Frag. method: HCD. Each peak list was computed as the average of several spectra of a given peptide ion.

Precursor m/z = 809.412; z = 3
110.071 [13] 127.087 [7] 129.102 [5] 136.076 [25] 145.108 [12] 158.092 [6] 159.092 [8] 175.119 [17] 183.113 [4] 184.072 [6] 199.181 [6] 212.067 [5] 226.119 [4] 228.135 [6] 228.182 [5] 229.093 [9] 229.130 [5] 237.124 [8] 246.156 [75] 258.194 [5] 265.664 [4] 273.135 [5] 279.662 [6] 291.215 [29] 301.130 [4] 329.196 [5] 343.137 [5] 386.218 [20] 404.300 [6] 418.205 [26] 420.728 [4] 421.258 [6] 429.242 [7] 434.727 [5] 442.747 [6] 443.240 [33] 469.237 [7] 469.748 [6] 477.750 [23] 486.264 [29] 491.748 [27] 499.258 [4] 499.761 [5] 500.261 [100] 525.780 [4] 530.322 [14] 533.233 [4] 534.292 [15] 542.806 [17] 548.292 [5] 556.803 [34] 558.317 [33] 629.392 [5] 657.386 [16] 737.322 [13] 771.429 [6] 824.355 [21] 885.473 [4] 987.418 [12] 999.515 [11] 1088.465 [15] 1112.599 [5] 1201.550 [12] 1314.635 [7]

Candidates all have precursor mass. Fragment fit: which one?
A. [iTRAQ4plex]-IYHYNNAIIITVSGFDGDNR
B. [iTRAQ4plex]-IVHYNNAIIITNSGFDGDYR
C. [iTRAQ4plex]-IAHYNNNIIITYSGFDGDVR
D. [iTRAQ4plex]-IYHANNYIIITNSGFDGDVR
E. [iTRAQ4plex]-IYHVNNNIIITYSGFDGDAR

Choice E, [iTRAQ4plex]-IYHVNNNIIITYSGFDGDAR.

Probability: 99%
Explained peaks: immonium H 110.07; immonium Y 136.08; tag ion 145.11; y1-NH3 158.09; y1 175.12; internal NI 228.14; internal NN 229.09; y2-NH3 229.13; y2 246.16; b1 258.19; internal YH-CO 273.14; b3^2 279.66; internal YH 301.13; b4^2 329.20; internal NNN 343.14; b5^2 386.22; y4 418.21; b2 421.26; b6-NH3^2 434.73; b6^2 443.24; b7-NH3^2 491.75; b7^2 500.26; a3 530.32; y5 533.23; b8-NH3^2 548.29; b8^2 556.80; b3 558.32; a4 629.39; b4 657.39; y7 737.32; b5 771.43; y8 824.36; b6 885.47; y9 987.42; b7 999.52; y10 1088.47; b8 1112.60; y11 1201.55; y12 1314.64